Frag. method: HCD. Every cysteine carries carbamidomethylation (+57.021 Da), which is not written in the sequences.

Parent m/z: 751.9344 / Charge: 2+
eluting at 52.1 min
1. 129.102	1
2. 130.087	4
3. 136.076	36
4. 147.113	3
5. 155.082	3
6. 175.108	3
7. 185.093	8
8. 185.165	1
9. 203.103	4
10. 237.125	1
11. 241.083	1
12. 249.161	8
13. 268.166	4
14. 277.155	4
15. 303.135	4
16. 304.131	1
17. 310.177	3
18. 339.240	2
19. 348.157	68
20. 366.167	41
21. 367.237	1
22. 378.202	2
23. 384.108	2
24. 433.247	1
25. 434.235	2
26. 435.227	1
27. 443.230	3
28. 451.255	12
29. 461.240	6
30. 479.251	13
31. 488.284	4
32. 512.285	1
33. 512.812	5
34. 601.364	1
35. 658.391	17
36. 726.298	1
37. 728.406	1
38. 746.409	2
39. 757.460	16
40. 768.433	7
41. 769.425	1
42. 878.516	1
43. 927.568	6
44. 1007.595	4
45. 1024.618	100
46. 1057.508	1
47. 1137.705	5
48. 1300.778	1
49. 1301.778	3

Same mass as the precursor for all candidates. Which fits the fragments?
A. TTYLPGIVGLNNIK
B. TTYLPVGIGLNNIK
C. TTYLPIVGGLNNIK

Answer: A, TTYLPGIVGLNNIK.

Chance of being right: 0.99
Peak annotations: y1-H2O (129.102) | y1-NH3 (130.087) | imm Y (136.076) | y1 (147.113) | internal PG (155.082) | a2 (175.108) | b2-H2O (185.093) | b2 (203.103) | internal YL-CO (249.161) | internal LPG (268.166) | internal YL (277.155) | b3-H2O (348.157) | b3 (366.167) | internal PGIV (367.237) | internal TYL (378.202) | a4 (451.255) | b4-H2O (461.240) | b4 (479.251) | y4 (488.284) | y10^2 (512.812) | y5 (601.364) | y6 (658.391) | b7-H2O (728.406) | b7 (746.409) | y7 (757.460) | y9 (927.568) | y10-NH3 (1007.595) | y10 (1024.618) | y11 (1137.705) | y12 (1300.778)